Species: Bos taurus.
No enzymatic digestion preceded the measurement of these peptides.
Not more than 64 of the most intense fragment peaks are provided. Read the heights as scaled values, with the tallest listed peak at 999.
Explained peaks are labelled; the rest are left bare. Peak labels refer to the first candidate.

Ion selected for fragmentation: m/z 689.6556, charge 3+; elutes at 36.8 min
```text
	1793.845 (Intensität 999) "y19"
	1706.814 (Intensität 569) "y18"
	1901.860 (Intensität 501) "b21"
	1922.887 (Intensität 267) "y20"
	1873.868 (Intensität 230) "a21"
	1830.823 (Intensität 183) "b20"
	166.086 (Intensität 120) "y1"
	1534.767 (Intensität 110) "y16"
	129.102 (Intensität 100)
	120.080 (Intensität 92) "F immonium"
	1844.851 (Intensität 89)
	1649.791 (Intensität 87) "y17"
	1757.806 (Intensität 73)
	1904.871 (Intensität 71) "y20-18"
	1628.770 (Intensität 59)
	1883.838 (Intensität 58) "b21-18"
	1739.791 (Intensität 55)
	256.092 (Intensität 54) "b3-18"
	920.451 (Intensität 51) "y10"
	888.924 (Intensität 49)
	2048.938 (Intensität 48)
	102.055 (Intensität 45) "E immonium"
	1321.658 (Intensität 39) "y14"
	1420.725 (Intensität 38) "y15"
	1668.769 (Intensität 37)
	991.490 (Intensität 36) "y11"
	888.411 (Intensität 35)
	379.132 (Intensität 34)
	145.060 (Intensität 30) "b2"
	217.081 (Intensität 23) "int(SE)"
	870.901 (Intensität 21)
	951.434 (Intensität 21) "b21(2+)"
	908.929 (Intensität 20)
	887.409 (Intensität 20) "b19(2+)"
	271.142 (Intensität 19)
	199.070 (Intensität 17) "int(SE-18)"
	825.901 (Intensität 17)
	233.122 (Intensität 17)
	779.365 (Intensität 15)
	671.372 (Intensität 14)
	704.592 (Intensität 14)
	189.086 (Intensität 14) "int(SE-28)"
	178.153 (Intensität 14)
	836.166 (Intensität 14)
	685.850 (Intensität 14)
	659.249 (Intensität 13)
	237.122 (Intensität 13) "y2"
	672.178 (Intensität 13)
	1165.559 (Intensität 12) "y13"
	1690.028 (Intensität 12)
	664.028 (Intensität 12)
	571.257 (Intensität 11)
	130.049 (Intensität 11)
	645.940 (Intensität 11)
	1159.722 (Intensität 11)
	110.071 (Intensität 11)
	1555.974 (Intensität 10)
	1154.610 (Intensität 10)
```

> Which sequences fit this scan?
GSESGDNVRSSAGAVRDAGGAF
Estimated probability: 99%

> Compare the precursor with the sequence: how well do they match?
We calculate m/z 689.6544, so the error is +1.8 ppm.

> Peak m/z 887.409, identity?
Ion: b19(2+). m/z: 887.409. Corresponds to the first 19 residues (GSESGDNVRSSAGAVRDAG), charge 2+.

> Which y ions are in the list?
y1, y2, y10, y11, y13, y14, y15, y16, y17, y18, y19 and y20.

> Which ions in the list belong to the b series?
b2, b19, b20 and b21.